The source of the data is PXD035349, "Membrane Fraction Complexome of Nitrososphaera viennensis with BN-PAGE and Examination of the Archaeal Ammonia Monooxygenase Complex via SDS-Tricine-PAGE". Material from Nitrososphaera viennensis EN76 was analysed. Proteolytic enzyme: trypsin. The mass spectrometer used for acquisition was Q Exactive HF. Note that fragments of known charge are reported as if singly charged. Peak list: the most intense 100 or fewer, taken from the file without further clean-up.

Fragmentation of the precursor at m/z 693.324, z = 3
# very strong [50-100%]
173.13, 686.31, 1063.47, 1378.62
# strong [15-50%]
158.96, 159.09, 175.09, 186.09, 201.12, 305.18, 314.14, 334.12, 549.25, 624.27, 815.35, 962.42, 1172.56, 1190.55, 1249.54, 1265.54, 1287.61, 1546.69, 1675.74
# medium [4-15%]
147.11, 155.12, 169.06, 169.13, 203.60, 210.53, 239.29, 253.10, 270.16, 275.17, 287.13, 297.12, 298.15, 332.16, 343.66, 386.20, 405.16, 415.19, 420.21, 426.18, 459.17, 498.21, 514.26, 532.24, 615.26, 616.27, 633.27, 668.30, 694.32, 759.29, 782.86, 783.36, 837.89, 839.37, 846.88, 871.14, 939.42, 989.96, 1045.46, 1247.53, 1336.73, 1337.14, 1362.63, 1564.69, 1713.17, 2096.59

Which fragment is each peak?
147.11 (y1) | 305.18 (y3) | 420.21 (y4) | 549.25 (y5) | 686.31 (y6) | 343.66 (y6^2) | 815.35 (y7) | 962.42 (y8) | 1063.47 (y9) | 532.24 (y9^2) | 1265.54 (y10) | 633.27 (y10^2) | 1378.62 (y11) | 1564.69 (y12) | 782.86 (y12^2) | 846.88 (y13^2) | 939.42 (y15^2) | 201.12 (b2) | 386.20 (b4) | 514.26 (b5) | 668.30 (y6-18) | 1045.46 (y9-18) | 1247.53 (y10-18) | 624.27 (y10-18^2) | 1546.69 (y12-18) | 1675.74 (y13-17) | 837.89 (y13-18^2) | 173.13 (a2) | 186.09 (GQ internal) | 287.13 (TGQ internal) | 314.14 (GQQ internal) | 415.19 (TGQQ internal) | 159.09 (immonium W) | 783.36 (y12^2 iso1)

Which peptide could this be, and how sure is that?
VTGQQWLW[+15.9949]TFEHEDGTK
Confidence: 0.90